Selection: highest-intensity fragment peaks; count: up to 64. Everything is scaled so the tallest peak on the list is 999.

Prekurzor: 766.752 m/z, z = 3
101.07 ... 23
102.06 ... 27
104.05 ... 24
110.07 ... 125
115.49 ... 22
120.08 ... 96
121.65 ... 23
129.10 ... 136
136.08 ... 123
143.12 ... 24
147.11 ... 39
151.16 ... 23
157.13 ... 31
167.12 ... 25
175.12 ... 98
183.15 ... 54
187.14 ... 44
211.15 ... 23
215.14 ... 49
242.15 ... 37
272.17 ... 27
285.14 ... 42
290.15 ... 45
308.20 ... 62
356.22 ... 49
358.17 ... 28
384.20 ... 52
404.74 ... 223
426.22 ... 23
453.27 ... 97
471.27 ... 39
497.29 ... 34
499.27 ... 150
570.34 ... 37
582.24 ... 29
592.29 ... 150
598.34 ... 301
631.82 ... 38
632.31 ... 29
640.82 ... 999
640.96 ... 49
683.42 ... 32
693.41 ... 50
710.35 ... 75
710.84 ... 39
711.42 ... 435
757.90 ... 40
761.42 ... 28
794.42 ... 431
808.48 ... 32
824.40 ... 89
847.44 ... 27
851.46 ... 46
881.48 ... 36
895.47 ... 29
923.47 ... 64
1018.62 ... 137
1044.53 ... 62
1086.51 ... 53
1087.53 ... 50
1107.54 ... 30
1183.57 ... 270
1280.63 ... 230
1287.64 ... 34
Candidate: TIFHVIPPLPPYVNKYEDR (secure)
Elemental formula: C110H164N26O28
Monoisotopic mass: 2297.2208 Da
Intensity explained: 82%
Backbone bonds with an ion: 13 of 18
From protein: Universal stress protein family protein (SAMN02745219_02505, A0A1M6J4N6)
Cleavage: one end was not made by the enzyme
Order taken from the database: T1-I2, F3-H4, P11-Y12, K15-E17
Marked peaks:
175.12: y1
290.15: y2
710.35: y5
824.40: y6
923.47: y7
1183.57: y9
592.29: y9^2
1280.63: y10
640.82: y10^2
794.42: y13^2
215.14: b2
499.27: b4
598.34: b5
711.42: b6
356.22: b6^2
808.48: b7
404.74: b7^2
453.27: b8^2
1018.62: b9
631.82: y10-H2O^2
632.31: y10-NH3^2
693.41: b6-H2O
187.14: a2
471.27: a4
570.34: a5
683.42: a6
183.15: internal-IP-CO
211.15: internal-IP
285.14: internal-FH
308.20: internal-IPP
384.20: internal-FHV
102.06: E immonium
110.07: H immonium
120.08: F immonium
136.08: Y immonium

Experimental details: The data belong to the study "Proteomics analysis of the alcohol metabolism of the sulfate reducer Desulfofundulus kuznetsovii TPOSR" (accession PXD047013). The sample derives from Desulfofundulus sp. TPOSR. Peptides were produced with trypsin as the protease. The fragmentation method was HCD, and the measurements were made on Orbitrap Exploris 480.